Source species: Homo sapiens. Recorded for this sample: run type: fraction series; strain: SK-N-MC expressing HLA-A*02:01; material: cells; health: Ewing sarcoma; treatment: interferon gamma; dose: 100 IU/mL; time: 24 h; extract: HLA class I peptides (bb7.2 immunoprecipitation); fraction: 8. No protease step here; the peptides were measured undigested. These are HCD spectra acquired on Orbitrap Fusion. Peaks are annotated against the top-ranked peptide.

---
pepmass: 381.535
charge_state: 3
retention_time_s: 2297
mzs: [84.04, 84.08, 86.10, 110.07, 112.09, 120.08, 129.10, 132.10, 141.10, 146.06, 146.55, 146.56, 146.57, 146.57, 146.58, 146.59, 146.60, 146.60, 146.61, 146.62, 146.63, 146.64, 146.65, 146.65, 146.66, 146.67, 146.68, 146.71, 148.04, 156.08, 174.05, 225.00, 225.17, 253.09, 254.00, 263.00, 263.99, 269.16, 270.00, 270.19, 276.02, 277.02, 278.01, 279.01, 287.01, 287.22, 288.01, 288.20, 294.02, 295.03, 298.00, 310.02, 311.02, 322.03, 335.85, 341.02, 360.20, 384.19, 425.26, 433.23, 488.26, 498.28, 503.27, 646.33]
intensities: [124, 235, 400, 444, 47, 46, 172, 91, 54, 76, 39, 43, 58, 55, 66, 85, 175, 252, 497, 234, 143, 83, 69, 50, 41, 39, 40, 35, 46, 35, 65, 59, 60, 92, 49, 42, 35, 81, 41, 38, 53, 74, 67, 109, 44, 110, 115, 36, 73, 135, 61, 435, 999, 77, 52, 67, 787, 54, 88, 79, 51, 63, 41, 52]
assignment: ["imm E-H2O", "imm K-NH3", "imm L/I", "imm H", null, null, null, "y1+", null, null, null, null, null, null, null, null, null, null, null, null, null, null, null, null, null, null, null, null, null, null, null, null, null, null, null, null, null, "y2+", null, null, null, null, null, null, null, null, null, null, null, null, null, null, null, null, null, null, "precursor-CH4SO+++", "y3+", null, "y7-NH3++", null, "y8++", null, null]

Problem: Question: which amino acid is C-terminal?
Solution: L/I, that is, leucine or isoleucine.

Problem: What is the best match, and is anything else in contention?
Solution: M[Oxidation]LQEKIDHL
Reliability: highly likely